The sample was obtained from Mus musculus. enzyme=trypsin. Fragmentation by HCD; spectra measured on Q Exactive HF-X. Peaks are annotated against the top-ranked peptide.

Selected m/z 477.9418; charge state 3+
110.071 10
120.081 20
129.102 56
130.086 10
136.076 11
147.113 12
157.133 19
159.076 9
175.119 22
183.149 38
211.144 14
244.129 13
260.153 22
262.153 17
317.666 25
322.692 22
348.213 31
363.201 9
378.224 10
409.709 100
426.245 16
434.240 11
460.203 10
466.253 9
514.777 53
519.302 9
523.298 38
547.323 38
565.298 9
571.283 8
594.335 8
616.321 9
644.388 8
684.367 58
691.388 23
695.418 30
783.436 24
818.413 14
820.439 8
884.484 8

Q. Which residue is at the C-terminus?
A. Arginine [R].

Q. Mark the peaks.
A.
y1 +R 175.119
y4 +PPG 426.245
y5 +P 523.298
y5++ 262.153
y6 +A 594.335
y7 +P 691.388
b2 +LP 211.144
b6 547.323
a2 183.149
internal PPPA 363.201
internal PPPAA 434.240

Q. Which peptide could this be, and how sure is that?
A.
  LPPPAAPPPAPPPGR (0.99)
Further peaks fit a co-eluting peptide: IGRIEDVTPIPSDSTRR (4+, m/z 478.76): y4 519.302, b6 684.367, b7 783.436, y7 818.413, b8 884.484